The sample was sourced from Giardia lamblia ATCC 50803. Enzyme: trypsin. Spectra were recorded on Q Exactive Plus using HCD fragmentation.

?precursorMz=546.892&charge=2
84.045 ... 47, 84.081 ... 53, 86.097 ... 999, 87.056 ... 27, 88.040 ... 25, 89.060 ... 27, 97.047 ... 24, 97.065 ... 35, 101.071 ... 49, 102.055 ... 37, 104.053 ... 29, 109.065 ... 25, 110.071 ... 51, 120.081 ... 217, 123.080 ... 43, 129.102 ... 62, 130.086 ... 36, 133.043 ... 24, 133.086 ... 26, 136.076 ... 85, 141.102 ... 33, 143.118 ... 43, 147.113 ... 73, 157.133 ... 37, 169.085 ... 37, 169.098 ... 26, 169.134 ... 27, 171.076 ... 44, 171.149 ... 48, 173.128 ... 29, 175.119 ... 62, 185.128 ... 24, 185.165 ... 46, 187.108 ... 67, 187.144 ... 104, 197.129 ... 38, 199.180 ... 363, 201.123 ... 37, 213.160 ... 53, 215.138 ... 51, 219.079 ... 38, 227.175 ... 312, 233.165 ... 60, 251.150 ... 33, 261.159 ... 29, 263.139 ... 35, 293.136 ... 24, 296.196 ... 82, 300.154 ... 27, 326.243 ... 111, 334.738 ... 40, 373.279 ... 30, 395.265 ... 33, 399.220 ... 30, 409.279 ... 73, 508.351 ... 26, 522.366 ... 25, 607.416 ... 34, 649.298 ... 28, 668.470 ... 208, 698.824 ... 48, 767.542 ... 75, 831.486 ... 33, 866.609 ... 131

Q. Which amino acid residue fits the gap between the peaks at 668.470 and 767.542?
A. That is a gap of 99.072, so it matches valine (V) (residue mass 99.068).

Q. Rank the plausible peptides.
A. ILVVPVVILK, secure, 99%

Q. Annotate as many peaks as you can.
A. 86.10: L/I immonium, 199.18: a(2), 227.18: b(2), 668.47: y(6), 866.61: y(8), 326.24: b(3), 296.20: int. VVP, 767.54: y(7), 409.28: int. LVVP, 147.11: y(1), 129.10: y(1)-H2O, 84.08: K-NH3 immonium, 213.16: int. LV, 185.17: int. LV-CO, 334.74: y(6) 2+, 197.13: int. VP, 130.09: y(1)-NH3, 395.27: int. VVPV, 373.28: y(3), 169.13: int. VP-CO, 522.37: b(5)

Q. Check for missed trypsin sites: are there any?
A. No missed sites.

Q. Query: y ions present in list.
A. y1, y3, y6, y7 and y8.

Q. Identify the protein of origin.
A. Uncharacterized protein (GL50803_0014475, A8BYU8, Giardia intestinalis), residues 740 to 749.